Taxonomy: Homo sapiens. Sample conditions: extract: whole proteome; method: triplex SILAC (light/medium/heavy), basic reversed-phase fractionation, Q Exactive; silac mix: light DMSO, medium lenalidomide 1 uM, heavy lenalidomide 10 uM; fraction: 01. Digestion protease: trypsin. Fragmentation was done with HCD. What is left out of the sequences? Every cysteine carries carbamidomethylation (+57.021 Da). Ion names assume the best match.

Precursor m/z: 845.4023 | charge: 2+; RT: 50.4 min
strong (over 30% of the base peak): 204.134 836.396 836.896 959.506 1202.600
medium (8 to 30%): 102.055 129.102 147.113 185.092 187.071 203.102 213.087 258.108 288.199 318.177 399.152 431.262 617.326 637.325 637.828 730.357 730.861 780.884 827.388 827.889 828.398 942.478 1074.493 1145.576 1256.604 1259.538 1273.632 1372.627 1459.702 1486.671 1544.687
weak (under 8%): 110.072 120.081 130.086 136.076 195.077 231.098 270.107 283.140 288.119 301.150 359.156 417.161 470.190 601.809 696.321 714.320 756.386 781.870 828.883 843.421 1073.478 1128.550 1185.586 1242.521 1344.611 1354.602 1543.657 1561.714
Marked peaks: 102.055: a1, 129.102: y1-H2O, 130.086: y1-NH3, 147.113: y1, 187.071: int GE, 203.102: a2, 204.134: y2, 213.087: b2-H2O, 231.098: b2, 258.108: int GEA, 270.107: b3-H2O, 288.119: b3, 301.150: y3-NH3, 318.177: y3, 359.156: int TGEA, 399.152: b4-H2O, 417.161: b4, 431.262: y4, 470.190: b5-H2O, 601.809: y10++, 617.326: y6, 637.325: y11++, 637.828: y11++ isotope, 730.357: y13++, 730.861: y13++ isotope, 780.884: y14++, 836.396: prec-H2O++, 836.896: prec-NH3++, 942.478: y8-NH3, 959.506: y8, 1073.478: b9, 1128.550: y9-NH3, 1145.576: y9, 1185.586: y10-NH3, 1202.600: y10, 1242.521: b11-NH3, 1256.604: y11-NH3, 1259.538: b11, 1273.632: y11, 1354.602: b12-H2O, 1372.627: b12, 1459.702: y13, 1486.671: b13
Ranking:
- ETGEAGWWRGELNGK, probability 0.99
Modifications: none | Monoisotopic mass: 1688.7907 Da | Bond coverage: 12 of 14 | Protein's organism: Homo sapiens | Precursor neutral mass: 1688.790 Da | Order not shown by the fragments: W8-R9, G10-E11